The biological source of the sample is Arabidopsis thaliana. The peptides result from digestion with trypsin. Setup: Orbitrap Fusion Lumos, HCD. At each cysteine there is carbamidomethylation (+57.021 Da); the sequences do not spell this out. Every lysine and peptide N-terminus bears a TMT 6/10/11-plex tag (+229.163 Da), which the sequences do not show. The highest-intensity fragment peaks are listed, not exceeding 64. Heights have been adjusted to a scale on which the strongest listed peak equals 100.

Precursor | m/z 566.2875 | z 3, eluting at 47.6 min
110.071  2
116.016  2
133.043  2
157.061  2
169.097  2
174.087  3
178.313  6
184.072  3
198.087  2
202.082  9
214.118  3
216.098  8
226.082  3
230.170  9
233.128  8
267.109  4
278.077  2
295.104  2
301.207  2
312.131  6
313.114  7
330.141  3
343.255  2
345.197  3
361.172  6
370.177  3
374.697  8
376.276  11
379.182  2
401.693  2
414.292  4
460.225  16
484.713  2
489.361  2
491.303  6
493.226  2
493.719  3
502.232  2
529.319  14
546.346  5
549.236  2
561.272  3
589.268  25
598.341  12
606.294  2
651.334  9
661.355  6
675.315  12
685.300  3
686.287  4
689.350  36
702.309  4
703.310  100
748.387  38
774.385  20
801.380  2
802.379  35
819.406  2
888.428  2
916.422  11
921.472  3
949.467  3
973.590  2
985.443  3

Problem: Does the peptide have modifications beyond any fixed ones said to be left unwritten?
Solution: None to report.

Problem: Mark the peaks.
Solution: imm(C(cam)) 133.043, whole tag 230.170, b1 301.207, y4 2+ 374.697, y1 376.276, b2 414.292, y2 491.303, b3 529.319, y3 651.334, a4 661.355, b4 689.350, y4 748.387, a6 921.472, b6 949.467

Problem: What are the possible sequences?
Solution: AIDCPYPCDK (99%)

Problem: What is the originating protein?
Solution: Pectin acetylesterase 3 (PAE3, O80731), residues 399 to 408; it is shared, with other genes numbering 2.

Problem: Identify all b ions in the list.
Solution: b1, b2, b3, b4 and b6.

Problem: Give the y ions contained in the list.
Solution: y1, y2, y3 and y4.